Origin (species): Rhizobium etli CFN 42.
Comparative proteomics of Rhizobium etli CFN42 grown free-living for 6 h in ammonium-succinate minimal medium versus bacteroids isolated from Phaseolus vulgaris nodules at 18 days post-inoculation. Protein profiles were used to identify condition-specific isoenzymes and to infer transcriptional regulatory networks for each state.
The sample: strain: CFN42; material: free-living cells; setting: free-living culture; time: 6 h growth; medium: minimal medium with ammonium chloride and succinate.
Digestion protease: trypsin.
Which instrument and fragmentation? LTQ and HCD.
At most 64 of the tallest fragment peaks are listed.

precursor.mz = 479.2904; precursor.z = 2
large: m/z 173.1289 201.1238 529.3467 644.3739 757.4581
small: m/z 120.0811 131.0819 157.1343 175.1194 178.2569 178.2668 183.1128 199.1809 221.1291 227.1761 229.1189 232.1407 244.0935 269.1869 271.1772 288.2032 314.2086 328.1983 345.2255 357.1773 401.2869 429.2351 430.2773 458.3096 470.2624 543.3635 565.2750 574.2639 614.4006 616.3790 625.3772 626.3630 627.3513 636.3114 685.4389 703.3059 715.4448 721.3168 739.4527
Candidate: SLLDAGLIR
Posterior probability: 0.99
Calculated monoisotopic mass: 956.5655 Da; Precursor mass error: +0.8 ppm; Share of listed intensity explained: 87%; Backbone bonds with an ion: 7 of 8; Source protein: Probable oxidoreductase protein (RHE_CH00449, Q2KD16); Position in protein: 150-158; Species: Rhizobium etli
Fragment annotation:
- 173.1289: a2
- 175.1194: y1
- 183.1128: b2-H2O
- 199.1809: internal LL-CO
- 201.1238: b2
- 227.1761: internal LL
- 229.1189: internal LD
- 244.0935: internal DAG
- 271.1772: y2-NH3
- 288.2032: y2
- 314.2086: b3
- 357.1773: internal LDAG
- 401.2869: y3
- 429.2351: b4
- 458.3096: y4
- 529.3467: y5
- 626.3630: y6-H2O
- 627.3513: y6-NH3
- 644.3739: y6
- 739.4527: y7-H2O
- 757.4581: y7
Another precursor seems to contribute: HIAENALAALGVVR, charge 3, m/z 478.61; its peaks: y4 430.2773, y5 543.3635, b5 565.2750, y6 614.4006, b6 636.3114, y7 685.4389